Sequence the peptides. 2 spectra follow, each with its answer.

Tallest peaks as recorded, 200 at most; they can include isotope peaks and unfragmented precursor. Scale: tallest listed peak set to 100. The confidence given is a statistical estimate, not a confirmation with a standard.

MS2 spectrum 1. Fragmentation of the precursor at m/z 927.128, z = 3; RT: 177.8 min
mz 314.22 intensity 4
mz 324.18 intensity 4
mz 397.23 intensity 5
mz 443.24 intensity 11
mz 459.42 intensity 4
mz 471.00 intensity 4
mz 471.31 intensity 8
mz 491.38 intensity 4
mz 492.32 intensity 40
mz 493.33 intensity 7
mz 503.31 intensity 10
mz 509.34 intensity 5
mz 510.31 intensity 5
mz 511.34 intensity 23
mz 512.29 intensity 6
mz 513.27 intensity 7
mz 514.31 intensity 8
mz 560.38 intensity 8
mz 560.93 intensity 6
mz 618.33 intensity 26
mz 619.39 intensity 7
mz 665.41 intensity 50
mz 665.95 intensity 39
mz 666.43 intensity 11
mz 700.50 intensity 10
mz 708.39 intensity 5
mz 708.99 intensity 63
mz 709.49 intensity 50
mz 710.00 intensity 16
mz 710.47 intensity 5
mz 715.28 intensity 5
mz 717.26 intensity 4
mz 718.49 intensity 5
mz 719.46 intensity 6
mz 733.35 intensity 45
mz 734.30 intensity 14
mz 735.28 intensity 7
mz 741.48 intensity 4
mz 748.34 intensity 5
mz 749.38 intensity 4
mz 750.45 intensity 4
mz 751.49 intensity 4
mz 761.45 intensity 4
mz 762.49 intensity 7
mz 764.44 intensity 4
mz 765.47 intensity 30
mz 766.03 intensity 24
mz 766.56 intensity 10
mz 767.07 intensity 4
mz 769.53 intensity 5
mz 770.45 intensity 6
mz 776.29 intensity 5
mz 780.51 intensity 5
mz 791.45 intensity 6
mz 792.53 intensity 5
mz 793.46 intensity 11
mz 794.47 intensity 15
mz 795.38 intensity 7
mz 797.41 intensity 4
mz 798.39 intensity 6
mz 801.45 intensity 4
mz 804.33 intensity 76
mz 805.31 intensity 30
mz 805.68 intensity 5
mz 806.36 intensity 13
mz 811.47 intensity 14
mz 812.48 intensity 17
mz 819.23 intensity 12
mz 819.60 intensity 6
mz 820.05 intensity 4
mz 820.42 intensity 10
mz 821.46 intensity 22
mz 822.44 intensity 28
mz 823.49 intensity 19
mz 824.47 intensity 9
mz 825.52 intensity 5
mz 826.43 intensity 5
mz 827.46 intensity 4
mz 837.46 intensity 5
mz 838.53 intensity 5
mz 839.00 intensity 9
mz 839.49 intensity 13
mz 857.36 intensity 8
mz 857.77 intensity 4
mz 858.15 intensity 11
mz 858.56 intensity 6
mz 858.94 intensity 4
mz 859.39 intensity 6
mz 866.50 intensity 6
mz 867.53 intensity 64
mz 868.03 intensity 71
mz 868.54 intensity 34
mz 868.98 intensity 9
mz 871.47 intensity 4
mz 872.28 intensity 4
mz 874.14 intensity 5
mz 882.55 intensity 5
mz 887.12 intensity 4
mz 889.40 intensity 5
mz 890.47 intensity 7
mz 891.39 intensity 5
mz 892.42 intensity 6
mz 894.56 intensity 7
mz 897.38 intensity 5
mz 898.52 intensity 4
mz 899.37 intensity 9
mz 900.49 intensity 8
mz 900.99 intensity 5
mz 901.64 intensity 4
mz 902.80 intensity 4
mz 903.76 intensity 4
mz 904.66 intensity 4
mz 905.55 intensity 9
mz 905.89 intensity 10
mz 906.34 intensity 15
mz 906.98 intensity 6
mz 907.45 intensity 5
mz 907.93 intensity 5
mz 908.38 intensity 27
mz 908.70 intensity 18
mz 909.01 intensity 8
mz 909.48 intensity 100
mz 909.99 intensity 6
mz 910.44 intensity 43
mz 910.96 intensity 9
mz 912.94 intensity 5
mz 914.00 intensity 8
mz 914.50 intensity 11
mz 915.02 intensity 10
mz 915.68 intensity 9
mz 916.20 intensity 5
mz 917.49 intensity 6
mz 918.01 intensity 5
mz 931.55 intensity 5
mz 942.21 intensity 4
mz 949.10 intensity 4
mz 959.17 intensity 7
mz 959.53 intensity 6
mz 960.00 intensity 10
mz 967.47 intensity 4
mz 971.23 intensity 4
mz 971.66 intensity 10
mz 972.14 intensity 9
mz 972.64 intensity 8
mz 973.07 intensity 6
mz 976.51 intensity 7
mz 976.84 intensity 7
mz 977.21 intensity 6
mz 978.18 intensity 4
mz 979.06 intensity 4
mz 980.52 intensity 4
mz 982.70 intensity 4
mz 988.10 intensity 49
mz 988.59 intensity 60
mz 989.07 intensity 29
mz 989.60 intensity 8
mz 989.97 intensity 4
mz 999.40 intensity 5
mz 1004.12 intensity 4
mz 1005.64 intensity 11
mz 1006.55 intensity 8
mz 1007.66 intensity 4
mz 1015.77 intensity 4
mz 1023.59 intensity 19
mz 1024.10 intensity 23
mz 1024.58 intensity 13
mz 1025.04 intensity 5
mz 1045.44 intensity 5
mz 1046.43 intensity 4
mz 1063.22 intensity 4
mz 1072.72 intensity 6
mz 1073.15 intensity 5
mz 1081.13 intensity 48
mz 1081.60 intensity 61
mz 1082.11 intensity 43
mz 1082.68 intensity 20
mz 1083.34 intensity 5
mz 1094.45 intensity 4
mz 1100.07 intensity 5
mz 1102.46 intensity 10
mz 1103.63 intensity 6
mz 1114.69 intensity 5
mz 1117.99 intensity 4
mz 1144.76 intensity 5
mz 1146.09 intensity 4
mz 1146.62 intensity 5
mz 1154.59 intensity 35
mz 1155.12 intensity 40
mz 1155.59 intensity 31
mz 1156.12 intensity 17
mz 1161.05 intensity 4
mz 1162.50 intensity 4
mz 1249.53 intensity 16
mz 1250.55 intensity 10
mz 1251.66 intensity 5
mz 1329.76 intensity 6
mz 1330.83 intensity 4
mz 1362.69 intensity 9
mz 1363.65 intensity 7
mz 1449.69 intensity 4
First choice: QPDFMDALQGFLSPLNPAHQLGNLR [99%]
Share of listed intensity explained: 17%
Cleavages seen: 11 of 24
Organism: Mus musculus
Order not fixed by the main ion series: Q1-M5, L8-Q9, F11-L12, P14-N16, Q20-R25
Peak annotations:
700.50,y6
837.46,y7 +H
908.38,y8 +A
1005.64,y9 +P
503.31,y9(2+)
1329.76,y12 +PLN
665.41,y12(2+)
708.99,y13(2+) +S
839.00,y15(2+) +FL
867.53,y16(2+) +G
988.10,y18(2+) +LQ
1023.59,y19(2+) +A
1081.13,y20(2+) +D
972.14,b18(2+)
765.47,y14(2+) or b14-H2O(2+)
1006.55,y9 isotope
1330.83,y12 isotope

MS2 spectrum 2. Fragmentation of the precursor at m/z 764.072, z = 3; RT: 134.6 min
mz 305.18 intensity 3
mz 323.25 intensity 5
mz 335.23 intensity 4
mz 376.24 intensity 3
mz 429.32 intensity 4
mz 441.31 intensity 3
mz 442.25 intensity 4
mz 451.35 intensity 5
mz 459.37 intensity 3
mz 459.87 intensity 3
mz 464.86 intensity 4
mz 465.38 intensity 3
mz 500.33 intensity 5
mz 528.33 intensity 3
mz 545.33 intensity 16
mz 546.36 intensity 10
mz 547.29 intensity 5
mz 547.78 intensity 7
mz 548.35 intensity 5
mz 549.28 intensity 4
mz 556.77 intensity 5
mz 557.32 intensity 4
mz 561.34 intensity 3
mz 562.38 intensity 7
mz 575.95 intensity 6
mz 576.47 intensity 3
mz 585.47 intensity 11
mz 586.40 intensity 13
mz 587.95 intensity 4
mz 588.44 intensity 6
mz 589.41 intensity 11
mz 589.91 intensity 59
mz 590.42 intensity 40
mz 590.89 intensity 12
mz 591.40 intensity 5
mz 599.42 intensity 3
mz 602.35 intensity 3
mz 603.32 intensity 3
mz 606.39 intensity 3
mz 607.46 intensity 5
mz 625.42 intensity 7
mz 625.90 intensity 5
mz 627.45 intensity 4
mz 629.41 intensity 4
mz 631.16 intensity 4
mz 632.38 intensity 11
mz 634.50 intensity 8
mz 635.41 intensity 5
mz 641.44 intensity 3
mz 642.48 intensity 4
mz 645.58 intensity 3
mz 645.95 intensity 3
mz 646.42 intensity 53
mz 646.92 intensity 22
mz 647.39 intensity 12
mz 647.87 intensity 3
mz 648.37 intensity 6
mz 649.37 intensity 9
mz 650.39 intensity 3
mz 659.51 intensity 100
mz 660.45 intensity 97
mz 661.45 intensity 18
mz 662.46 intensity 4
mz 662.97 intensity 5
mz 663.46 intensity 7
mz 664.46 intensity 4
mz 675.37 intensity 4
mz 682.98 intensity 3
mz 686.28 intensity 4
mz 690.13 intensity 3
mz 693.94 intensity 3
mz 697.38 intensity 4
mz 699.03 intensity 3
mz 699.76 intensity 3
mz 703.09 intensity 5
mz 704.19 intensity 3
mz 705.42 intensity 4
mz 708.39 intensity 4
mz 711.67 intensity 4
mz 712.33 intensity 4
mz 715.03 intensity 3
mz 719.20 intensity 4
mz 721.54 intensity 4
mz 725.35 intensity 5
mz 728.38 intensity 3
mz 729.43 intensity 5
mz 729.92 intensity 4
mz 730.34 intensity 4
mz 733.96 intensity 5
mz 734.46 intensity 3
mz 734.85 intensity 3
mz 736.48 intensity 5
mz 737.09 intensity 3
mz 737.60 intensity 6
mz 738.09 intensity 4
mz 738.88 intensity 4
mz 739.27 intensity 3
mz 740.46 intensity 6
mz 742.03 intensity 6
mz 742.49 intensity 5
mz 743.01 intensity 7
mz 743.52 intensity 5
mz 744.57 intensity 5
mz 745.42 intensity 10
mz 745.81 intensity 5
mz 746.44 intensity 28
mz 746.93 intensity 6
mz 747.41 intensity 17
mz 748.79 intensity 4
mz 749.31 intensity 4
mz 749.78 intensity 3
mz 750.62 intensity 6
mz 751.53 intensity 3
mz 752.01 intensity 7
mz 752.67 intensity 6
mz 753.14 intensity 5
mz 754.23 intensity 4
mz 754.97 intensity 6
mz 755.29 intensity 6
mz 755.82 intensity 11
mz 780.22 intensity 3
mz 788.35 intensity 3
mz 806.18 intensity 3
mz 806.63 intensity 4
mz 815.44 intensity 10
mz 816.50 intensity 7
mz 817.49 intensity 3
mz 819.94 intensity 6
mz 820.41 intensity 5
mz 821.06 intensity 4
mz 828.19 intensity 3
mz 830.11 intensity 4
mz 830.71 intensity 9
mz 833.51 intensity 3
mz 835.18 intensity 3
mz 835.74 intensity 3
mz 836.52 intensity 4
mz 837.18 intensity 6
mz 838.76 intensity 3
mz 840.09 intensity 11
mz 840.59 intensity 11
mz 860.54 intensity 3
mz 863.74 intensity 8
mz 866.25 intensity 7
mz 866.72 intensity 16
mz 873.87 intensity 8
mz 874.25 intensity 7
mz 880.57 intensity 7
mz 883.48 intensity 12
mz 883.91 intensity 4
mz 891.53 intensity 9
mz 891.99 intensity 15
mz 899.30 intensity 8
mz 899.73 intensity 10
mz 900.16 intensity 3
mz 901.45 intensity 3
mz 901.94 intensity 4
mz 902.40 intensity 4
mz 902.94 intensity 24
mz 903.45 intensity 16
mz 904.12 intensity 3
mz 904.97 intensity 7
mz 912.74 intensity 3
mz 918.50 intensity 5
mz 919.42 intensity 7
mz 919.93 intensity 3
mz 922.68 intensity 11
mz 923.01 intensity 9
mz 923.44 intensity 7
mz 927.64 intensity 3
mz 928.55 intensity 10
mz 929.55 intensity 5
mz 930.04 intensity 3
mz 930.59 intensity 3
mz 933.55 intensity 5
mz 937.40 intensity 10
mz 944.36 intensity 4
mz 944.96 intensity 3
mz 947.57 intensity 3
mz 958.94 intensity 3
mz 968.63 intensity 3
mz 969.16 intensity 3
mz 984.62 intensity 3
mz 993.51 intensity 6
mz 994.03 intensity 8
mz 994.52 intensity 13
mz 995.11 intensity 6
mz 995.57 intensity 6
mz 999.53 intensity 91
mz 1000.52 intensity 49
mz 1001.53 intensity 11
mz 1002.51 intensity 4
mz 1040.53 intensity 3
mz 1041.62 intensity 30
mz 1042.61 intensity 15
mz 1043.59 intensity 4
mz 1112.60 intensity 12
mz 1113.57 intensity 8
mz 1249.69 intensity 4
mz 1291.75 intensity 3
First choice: (itraq8)-AFYEILHLPNLNEEQR [99%]
Share of listed intensity explained: 22%
Cleavages seen: 9 of 15
Organism: Staphylococcus aureus
Order not fixed by the main ion series: F2-E4, P9-L11, Q15-R16
Peak annotations:
561.34,y4
675.37,y5 +N
999.53,y8 +PNL
1112.60,y9 +L
1249.69,y10 +H
376.24,b1 +(itraq8)-A
815.44,b4 +FYE
928.55,b5 +I
1041.62,b6 +L
589.91,b7(2+) +H
1291.75,b8 +L
646.42,b8(2+)
994.52,b14(2+)
929.55,b5 isotope
1000.52,y8 isotope
1042.61,b6 isotope
1113.57,y9 isotope

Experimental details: Sample source (organism): Mus musculus. Conditions of this sample: strain: Ht22; material: cells; extract: PI3K p85 immunoprecipitate; mixed channels: astrocyte conditioned media x3, cell-free media x3, blocking-peptide negative control. Cleaved with trypsin. Spectra were recorded on Orbitrap Fusion using CID fragmentation. Fragment masses are of low resolution, good to about 0.5 m/z.